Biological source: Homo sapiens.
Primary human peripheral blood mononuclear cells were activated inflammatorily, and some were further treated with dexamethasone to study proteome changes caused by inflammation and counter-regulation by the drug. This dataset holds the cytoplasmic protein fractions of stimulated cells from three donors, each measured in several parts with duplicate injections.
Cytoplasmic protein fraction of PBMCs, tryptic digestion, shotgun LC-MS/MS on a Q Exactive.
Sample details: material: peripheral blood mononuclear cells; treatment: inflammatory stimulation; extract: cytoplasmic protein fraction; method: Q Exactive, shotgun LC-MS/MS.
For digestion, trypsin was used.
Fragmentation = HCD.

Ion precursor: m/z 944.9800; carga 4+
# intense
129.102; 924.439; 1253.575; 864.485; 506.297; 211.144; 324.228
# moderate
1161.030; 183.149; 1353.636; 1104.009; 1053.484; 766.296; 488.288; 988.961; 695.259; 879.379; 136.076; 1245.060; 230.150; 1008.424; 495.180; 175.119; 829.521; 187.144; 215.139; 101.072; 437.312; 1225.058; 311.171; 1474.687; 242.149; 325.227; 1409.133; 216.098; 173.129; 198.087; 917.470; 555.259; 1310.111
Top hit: LTKYPLLLQSIGQNTEEPTEREKVELAAEC(cam)C(cam)R via the M+1 peak [moderate, 80%]; LTKYPLLLQ(deam)SIGQNTEEPTEREKVELAAEC(cam)C(cam)R [very weak, 10%]
Taxon: Homo sapiens
Fragment matches (first sequence): [(924.439, "y(15)(2+)"), (1253.575, "y(21)(2+)"), (506.297, "b(4)"), (211.144, "int(PL)"), (324.228, "int(PLL)"), (1161.030, "y(19)(2+)"), (183.149, "int(PL-CO)"), (1353.636, "y(23)(2+)"), (1104.009, "y(18)(2+)"), (1053.484, "y(17)(2+)"), (766.296, "y(6)"), (488.288, "b(4)-H2O"), (988.961, "y(16)(2+)"), (695.259, "y(5)"), (879.379, "y(7)"), (136.076, "immonium Y"), (1245.060, "y(21)-NH3(2+)"), (230.150, "int(TK)"), (1008.424, "y(8)"), (495.180, "y(3)"), (175.119, "y(1)"), (829.521, "b(7)"), (187.144, "a(2)"), (215.139, "b(2)"), (101.072, "immonium Q"), (437.312, "int(PLLL)"), (1225.058, "y(20)(2+)"), (242.149, "int(LQ)"), (325.227, "b(3)-H2O"), (1409.133, "y(24)-NH3(2+)"), (216.098, "int(QS)"), (198.087, "int(QS-H2O)"), (1310.111, "y(22)(2+)")]